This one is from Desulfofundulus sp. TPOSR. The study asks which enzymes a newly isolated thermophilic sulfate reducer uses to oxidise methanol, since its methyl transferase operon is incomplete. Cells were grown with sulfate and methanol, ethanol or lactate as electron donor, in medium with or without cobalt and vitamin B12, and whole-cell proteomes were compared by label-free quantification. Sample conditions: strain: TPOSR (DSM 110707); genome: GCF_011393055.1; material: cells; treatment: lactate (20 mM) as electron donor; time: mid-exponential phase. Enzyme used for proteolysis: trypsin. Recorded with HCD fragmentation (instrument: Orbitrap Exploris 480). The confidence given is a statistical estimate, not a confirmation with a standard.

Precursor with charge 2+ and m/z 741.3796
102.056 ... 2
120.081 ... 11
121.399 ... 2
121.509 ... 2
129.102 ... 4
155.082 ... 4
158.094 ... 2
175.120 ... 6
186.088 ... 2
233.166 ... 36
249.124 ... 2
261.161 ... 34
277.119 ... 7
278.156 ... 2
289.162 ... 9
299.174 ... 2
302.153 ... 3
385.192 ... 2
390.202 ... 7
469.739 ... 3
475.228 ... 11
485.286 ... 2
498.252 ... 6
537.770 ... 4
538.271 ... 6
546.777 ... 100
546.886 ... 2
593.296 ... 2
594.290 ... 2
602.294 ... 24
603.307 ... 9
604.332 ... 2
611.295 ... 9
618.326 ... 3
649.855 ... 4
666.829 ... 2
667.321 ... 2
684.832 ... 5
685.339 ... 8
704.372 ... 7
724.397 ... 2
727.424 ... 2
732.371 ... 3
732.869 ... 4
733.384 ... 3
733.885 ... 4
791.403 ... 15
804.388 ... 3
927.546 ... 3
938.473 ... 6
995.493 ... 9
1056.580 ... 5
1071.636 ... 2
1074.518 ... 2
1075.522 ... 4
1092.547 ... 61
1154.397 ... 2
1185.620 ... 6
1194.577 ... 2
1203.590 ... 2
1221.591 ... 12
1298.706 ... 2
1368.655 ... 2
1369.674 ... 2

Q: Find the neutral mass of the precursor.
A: 1480.745 Da, obtained as 2 × (m/z − 1.00728).

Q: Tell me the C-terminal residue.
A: R = arginine.

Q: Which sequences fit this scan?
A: IFEPGFSTKGENR - 99%

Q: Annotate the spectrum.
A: y10++ 546.78; y10+ 1092.55; a2+ 233.17; b2+ 261.16; y11-H2O++ 602.29; y7+ 791.40; y11+ 1221.59; imm(F) 120.08; y4+ 475.23; y9+ 995.49; y11++ 611.30; y2+ 289.16; y12++ iso1 685.34; b3+ 390.20; y6+ 704.37; internal FE 277.12; y1+ 175.12; y8+ 938.47; y9++ 498.25; y12++ 684.83; y10-H2O++ 537.77; precursor-NH3++ 732.87; y10-NH3+ 1075.52; internal PG 155.08; y8++ 469.74; precursor-H2O++ 732.37; internal PGFSTK 618.33; internal PGF 302.15; y11-H2O+ 1203.59; y1-NH3+ 158.09; internal FE-CO 249.12; y12+ 1368.66; imm(E) 102.06

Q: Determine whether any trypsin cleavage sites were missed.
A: 1 left uncut: after K9.